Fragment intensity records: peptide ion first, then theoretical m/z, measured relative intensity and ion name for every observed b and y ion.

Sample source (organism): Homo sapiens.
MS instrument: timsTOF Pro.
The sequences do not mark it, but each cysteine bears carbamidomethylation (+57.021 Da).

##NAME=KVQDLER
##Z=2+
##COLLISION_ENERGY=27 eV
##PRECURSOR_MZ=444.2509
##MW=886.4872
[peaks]
304.162: 0.32 <y2> | 356.229: 0.73 <b3> | 417.246: 0.53 <y3> |
532.273: 0.37 <y4> | 660.331: 0.90 <y5> | 759.400: 1.00 <y6>

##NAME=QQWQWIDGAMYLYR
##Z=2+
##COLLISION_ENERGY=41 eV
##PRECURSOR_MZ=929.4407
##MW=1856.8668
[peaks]
338.182: 0.91 <y2> | 443.204: 0.43 <b3> | 451.266: 0.66 <y3> |
571.262: 0.63 <b4> | 614.330: 1.00 <y4> | 745.370: 0.60 <y5> |
816.407: 0.78 <y6> | 870.426: 0.94 <b6> | 873.429: 0.63 <y7> |
988.456: 0.47 <y8> | 1101.540: 0.25 <y9> | 1287.619: 0.80 <y10> |
1601.757: 0.74 <y12>

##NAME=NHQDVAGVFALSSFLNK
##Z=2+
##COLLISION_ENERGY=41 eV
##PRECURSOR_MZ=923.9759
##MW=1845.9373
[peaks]
495.195: 0.83 <b4> | 594.263: 1.00 <b5> | 608.340: 0.65 <y5> |
665.300: 0.76 <b6> | 722.322: 0.55 <b7> | 808.456: 0.70 <y7> |
821.390: 0.67 <b8> | 879.493: 0.65 <y8> | 968.458: 0.59 <b9> |
1026.562: 0.38 <y9> | 1039.496: 0.94 <b10> | 1152.580: 0.80 <b11> |
1253.689: 0.87 <y12> | 1467.784: 0.54 <y14>

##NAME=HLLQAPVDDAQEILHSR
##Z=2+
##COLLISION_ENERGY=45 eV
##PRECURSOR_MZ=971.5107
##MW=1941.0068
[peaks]
251.150: 0.71 <b2> | 364.234: 0.63 <b3> | 399.210: 0.82 <y3> |
492.293: 1.00 <b4> | 512.294: 0.60 <y4> | 563.330: 0.62 <b5> |
759.451: 0.41 <b7> | 953.516: 0.38 <y8> | 989.505: 0.15 <b9> |
1068.543: 0.72 <y9> | 1379.691: 0.64 <y12> | 1450.729: 0.39 <y13>

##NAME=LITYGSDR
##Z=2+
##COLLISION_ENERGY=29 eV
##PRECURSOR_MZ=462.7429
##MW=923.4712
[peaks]
328.223: 0.09 <b3> | 377.178: 0.07 <y3> | 434.199: 0.14 <y4> |
491.286: 0.09 <b4> | 597.263: 0.33 <y5> | 698.310: 1.00 <y6> |
811.394: 0.09 <y7>

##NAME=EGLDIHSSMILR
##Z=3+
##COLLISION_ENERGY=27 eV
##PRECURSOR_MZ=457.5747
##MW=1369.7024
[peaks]
288.203: 0.29 <y2> | 401.287: 0.71 <y3> | 422.229: 0.75 <y7²⁺> |
532.328: 0.58 <y4> | 619.360: 1.00 <y5> | 706.392: 0.81 <y6> |
843.451: 0.36 <y7> | 956.535: 0.09 <y8> | 1071.562: 0.67 <y9>

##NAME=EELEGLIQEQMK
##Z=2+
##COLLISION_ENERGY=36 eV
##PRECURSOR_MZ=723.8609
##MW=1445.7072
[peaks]
372.177: 0.57 <b3> | 501.219: 0.67 <b4> | 535.254: 0.93 <y4> |
663.313: 1.00 <y5> | 776.397: 0.79 <y6> | 889.481: 0.51 <y7> |
946.503: 0.88 <y8> | 1075.545: 0.99 <y9> | 1188.629: 0.45 <y10>

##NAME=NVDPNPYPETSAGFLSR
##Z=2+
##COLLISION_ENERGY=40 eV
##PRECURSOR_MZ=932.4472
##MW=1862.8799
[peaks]
329.146: 0.93 <b3> | 375.235: 0.88 <y3> | 540.241: 1.00 <b5> |
637.294: 0.52 <b6> | 737.394: 0.78 <y7> | 800.357: 0.64 <b7> |
967.484: 0.59 <y9> | 1064.537: 0.71 <y10> | 1324.653: 0.96 <y12> |
1489.659: 0.09 <b14> | 1535.749: 0.66 <y14> | 1650.776: 0.93 <y15>

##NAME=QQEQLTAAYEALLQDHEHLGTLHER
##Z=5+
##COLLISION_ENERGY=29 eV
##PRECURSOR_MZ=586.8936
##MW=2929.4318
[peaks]
386.167: 0.34 <b3> | 514.226: 0.66 <b4> | 554.305: 0.79 <y4> |
614.813: 0.48 <y10²⁺> | 672.326: 0.71 <y11²⁺> | 712.374: 0.76 <y6> |
728.357: 0.26 <b6> | 792.898: 0.45 <y13²⁺> | 799.394: 0.46 <b7> |
825.458: 0.32 <y7> | 849.440: 0.47 <y14²⁺> | 870.432: 0.49 <b8> |
884.958: 0.53 <y15²⁺> | 949.479: 0.66 <y16²⁺> | 962.517: 0.50 <y8> |
1102.048: 1.00 <y19²⁺>

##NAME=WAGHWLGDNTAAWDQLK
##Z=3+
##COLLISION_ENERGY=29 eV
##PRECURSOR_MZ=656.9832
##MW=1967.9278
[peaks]
452.204: 0.23 <b4> | 503.282: 0.24 <y4> | 605.275: 0.73 <b11²⁺> |
638.283: 0.31 <b5> | 689.362: 1.00 <y5> | 760.399: 0.70 <y6> |
808.389: 0.41 <b7> | 831.436: 0.65 <y7> | 856.413: 0.56 <y15²⁺> |
891.932: 0.62 <y16²⁺> | 923.416: 0.05 <b8> | 932.484: 0.29 <y8> |
1037.459: 0.30 <b9> | 1046.526: 0.54 <y9> | 1280.581: 0.41 <b12>

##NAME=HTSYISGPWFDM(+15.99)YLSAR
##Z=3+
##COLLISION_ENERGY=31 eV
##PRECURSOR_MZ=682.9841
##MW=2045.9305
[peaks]
333.188: 1.00 <y3> | 446.272: 0.72 <y4> | 609.336: 0.78 <y5> |
689.325: 0.80 <b6> | 746.347: 0.91 <b7> | 756.371: 0.73 <y6> |
871.398: 0.46 <y7> | 1018.466: 0.77 <y8> | 1029.479: 0.65 <b9>

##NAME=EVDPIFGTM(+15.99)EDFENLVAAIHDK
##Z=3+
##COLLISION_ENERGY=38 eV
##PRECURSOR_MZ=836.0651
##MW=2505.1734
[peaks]
344.145: 0.24 <b3> | 399.199: 0.47 <y3> | 490.780: 0.57 <y9²⁺> |
512.283: 0.59 <y4> | 554.282: 0.25 <b5> | 555.301: 1.00 <y10²⁺> |
583.320: 0.36 <y5> | 654.357: 0.41 <y6> | 701.350: 0.55 <b6> |
753.425: 0.36 <y7> | 866.509: 0.27 <y8> | 874.912: 0.46 <y15²⁺> |
903.422: 0.47 <y16²⁺> | 976.957: 0.49 <y17²⁺> | 980.552: 0.10 <y9> |
1033.499: 0.47 <y18²⁺> | 1082.025: 0.63 <y19²⁺> | 1139.538: 0.37 <y20²⁺> |
1256.663: 0.12 <y11>